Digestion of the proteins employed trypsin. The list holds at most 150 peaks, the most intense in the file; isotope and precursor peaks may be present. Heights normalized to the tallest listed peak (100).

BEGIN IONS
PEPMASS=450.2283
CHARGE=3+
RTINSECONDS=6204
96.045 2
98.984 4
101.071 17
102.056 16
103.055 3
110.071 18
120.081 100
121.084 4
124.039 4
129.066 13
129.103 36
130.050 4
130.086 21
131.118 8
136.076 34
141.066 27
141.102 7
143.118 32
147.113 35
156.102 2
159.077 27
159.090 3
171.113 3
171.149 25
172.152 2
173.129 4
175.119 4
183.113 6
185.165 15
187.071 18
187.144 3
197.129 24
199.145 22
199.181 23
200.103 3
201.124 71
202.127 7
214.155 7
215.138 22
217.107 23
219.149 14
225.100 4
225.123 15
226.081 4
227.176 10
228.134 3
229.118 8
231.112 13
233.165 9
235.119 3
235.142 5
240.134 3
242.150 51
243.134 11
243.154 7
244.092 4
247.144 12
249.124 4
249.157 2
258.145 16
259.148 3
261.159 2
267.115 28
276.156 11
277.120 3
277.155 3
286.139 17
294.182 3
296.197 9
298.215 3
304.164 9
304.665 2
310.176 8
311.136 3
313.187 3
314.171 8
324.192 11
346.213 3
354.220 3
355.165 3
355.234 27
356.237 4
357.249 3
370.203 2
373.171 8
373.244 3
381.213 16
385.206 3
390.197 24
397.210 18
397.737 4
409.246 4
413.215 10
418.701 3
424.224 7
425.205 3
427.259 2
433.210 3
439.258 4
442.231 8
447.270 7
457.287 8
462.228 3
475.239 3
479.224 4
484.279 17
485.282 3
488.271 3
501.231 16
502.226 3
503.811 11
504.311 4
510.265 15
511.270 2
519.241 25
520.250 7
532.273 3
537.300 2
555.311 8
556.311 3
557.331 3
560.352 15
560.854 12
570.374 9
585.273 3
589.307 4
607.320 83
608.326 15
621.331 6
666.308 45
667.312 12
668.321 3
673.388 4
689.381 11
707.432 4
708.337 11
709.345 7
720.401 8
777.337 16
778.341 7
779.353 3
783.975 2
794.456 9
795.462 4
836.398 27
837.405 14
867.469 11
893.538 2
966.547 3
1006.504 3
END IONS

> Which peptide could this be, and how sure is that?
1) IQLEAQFENEK (0.99)

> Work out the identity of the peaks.
mz,ion
101.071,imm Q
102.056,imm E
120.081,imm F
121.084,imm F M+1
129.103,y1-H2O
130.086,y1-NH3
147.113,y1
214.155,a2
225.123,b2-NH3
242.150,b2
243.154,b2 M+1
258.145,y2-H2O
259.148,y2-H2O M+1
276.156,y2
314.171,LEA internal
355.234,b3
356.237,b3 M+1
373.171,y3-NH3
390.197,y3
433.210,y7 2+
442.231,QLEA internal
484.279,b4
485.282,b4 M+1
501.231,y4-H2O
519.241,y4
537.300,b5-H2O
555.311,b5
556.311,b5 M+1
666.308,y5
667.312,y5 M+1
668.321,y5 M+2
777.337,y6-NH3
778.341,y6-NH3 M+1

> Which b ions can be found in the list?
b2, b3, b4 and b5.

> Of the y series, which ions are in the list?
y1, y2, y3, y4, y5 and y7.

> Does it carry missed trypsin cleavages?
None.

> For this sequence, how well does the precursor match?
-2.9 ppm, based on a calculated m/z of 450.2296.